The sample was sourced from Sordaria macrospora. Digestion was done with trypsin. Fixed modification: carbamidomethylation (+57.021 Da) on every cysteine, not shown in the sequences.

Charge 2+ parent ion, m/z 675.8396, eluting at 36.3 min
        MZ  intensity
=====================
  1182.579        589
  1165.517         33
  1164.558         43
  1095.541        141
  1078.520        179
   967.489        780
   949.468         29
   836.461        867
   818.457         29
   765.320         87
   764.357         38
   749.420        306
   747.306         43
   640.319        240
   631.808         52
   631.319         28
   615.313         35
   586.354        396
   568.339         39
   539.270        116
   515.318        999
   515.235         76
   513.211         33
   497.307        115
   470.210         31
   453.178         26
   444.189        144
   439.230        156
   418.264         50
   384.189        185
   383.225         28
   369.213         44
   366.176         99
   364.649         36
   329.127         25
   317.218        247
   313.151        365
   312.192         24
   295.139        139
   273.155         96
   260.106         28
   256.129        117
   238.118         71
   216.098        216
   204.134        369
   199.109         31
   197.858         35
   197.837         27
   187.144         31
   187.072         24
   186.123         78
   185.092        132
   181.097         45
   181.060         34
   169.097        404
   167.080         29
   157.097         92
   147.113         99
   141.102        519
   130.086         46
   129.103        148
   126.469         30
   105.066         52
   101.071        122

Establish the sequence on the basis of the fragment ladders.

Precursor: m/z 675.8396; charge: 2+; neutral mass: 1349.665 Da.

The y-ion series, read from the C-terminus, with a start of 19.018 (water plus a proton):
y1 147.113: +128.095 = K
y2 204.134: +57.021 = G
y3 317.218: +113.084 = L/I
y4 418.264: +101.046 = T
y5 515.318: +97.054 = P
y6 586.354: +71.036 = A
y7 749.420: +163.066 = Y
y9 967.489: +218.069 = a mass that would fit A + M(+15.99), or M + S
y10 1095.541: +128.052 = Q
y11 1182.579: +87.038 = S
End of the y ladder to MH+: 168.09 = a mass that would fit A + P

b series, reading in from the N-terminus, initial value a proton (1.007):
b2 169.097: +168.090 = a mass that would fit A + P
b3 256.129: +87.032 = S
b4 384.189: +128.060 = Q
b ion 765.320: +381.131 = residues left unassigned

Partial sequence: <gap 168.090>SQ<gap 218.069>YAPTLGK. Leu and Ile weigh the same, so both are written L.

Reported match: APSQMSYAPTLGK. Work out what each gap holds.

Gap 168.090 -> AP (168.090)
Gap 218.069 -> MS (218.073)
Peptide mass: 1349.665 Da (calculated).

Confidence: 0.99
Annotation: y5+ (515.318), y9+ (967.489), y11+ (1182.579), a2+ (141.102), b2+ (169.097), y6+ (586.354), y2+ (204.134), internal PSQ (313.151), y7+ (749.420), y3+ (317.218), y12++ (640.319), internal SQ (216.098), b4+ (384.189), y10-NH3+ (1078.520), y1-H2O+ (129.103), internal PSQM (444.189), y10+ (1095.541), internal PSQ-H2O (295.139), internal PS (185.092), immonium Q (101.071), b3+ (256.129), y10-H2O++ (539.270), y5-H2O+ (497.307), y1+ (147.113), b4-H2O+ (366.176), internal PS-CO (157.097), b7+ (765.320), y2-H2O+ (186.123), b3-H2O+ (238.118), y12-NH3++ (631.808), y4+ (418.264), y1-NH3+ (130.086), internal PT-H2O (181.097), internal PTLG (369.213), b7-H2O+ (747.306), y6-H2O+ (568.339), internal PT (199.109), internal PS-H2O (167.080), internal APTL (383.225), y12-H2O++ (631.319), internal QM (260.106), internal MSYA (453.178), internal PTL (312.192)